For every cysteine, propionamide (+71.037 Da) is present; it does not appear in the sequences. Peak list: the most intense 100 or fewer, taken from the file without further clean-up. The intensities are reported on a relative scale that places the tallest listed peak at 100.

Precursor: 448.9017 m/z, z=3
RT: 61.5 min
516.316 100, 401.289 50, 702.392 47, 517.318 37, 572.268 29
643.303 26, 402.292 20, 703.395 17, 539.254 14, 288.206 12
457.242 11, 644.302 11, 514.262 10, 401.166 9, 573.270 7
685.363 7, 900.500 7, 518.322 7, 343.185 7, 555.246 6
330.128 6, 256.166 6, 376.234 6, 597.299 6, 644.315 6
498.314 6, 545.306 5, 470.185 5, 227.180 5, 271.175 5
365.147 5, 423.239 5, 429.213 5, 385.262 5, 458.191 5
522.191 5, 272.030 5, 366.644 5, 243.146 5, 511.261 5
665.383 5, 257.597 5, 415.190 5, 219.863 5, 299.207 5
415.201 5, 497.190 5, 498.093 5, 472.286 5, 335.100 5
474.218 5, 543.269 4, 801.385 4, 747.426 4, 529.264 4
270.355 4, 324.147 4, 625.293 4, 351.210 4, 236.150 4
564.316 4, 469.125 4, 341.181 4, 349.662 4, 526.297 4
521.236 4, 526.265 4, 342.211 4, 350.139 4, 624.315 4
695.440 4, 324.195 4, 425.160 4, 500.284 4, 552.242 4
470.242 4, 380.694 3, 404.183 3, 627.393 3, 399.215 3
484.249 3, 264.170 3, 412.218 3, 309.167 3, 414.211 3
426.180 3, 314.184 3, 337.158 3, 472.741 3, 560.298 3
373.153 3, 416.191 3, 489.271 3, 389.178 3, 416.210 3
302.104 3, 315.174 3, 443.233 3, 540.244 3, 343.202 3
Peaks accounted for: 288.21 y(2) +LR, 401.29 y(3) +L, 516.32 y(4) +D, 702.39 y(5) +W, 243.15 b(2) +NK, 342.21 b(3) +V, 457.24 b(4) +D, 572.27 b(5) +D, 643.30 b(6) +A, 415.20 b(7) 2+ +W, 271.18 y(2)-NH3, 498.31 y(4)-H2O, 685.36 y(5)-NH3, 343.19 y(5)-NH3 2+, 543.27 y(9)-NH3 2+, 555.25 b(5)-NH3, 625.29 b(6)-H2O, 443.23 p-NH3 3+, 330.13 VDD internal, 373.15 DAW internal, 401.17 VDDA internal, 402.29 y(3) isotope, 517.32 y(4) isotope, 518.32 y(4) 2nd isotope, 573.27 b(5) isotope, 644.30 b(6) isotope, 703.40 y(5) isotope
Best match: NKVDDAWDLLR
Confidence: 99%
Chemical formula: C59H93N17O19 | Theoretical neutral mass: 1343.6834 Da | Precursor mass error: -0.1 ppm | Share of listed intensity explained: 58% | Bonds covered: 8 of 10 | Measured neutral mass: 1343.683 Da | Residues the ladder does not order: N1-K2, L10-R11

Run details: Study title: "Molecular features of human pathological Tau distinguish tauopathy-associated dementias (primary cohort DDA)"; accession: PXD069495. This sample is of Homo sapiens origin. Recorded for this sample: material: cerebral cortex; clinical group: Alzheimer disease; extract: sarkosyl-insoluble fraction. Proteins were subjected to digestion with trypsin. Acquisition instrument: timsTOF Pro.